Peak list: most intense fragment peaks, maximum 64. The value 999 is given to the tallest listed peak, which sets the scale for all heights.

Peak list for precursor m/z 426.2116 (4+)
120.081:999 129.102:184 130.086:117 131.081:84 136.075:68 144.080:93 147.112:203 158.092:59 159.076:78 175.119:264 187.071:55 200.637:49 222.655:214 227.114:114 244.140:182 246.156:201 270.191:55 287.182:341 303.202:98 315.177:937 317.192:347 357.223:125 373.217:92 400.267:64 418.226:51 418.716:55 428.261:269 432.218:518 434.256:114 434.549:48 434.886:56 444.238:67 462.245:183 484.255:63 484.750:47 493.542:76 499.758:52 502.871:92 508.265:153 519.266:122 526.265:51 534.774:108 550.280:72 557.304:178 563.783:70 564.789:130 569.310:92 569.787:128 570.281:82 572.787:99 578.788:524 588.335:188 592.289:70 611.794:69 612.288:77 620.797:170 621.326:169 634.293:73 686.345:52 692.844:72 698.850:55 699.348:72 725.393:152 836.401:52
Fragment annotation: {"147.11": "y1", "303.20": "y3", "588.34": "y6", "725.39": "y7", "484.26": "y9²⁺", "534.77": "y10²⁺", "592.29": "y11²⁺", "620.80": "y12²⁺", "244.14": "b2", "315.18": "b3", "158.09": "b3²⁺", "462.25": "b4", "519.27": "b5", "634.29": "b6", "129.10": "y1-H2O", "130.09": "y1-NH3", "418.23": "y8-H2O²⁺", "418.72": "y8-NH3²⁺", "526.27": "y10-NH3²⁺", "611.79": "y12-H2O²⁺", "612.29": "y12-NH3²⁺", "227.11": "b2-NH3", "444.24": "b4-H2O", "287.18": "a3", "131.08": "internal SA-CO", "159.08": "internal SA", "187.07": "internal EG", "120.08": "immonium F"}
Sequences that fit:
  RSAFGDTNQHGVEGVK [high, 99%]
Modifications: none | Chemical formula: C71H112N24O25 | Theoretical neutral mass: 1700.8230 Da | Precursor mass error: -3.4 ppm | Cleavages seen: 10 of 15 | From protein: methylmalonate-semialdehyde dehydrogenase (CoA acylating) (CCNA_02357, A0A0H3CA89) | Location: 455-470 | Order taken from the database: R1-S2, N8-Q9, G11-E13, G14-V15

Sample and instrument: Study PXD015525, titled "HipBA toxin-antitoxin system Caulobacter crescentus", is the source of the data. The sample originates from Caulobacter vibrioides NA1000. The study examines three hipBA toxin-antitoxin modules in Caulobacter crescentus and their role in antibiotic persistence and phosphorylation of aminoacyl-tRNA synthetases. These runs are an initial phosphoproteome of unstressed wild-type NA1000 in exponential growth, analysed as strong cation exchange fractions enriched for phosphopeptides. The sample: strain: NA1000; material: cells; genotype: wild type; time: exponential phase; medium: PYE; extract: SCX fraction, IMAC phosphopeptide enrichment. Protein cleavage by trypsin. The fragmentation method was HCD, and the measurements were made on Q Exactive.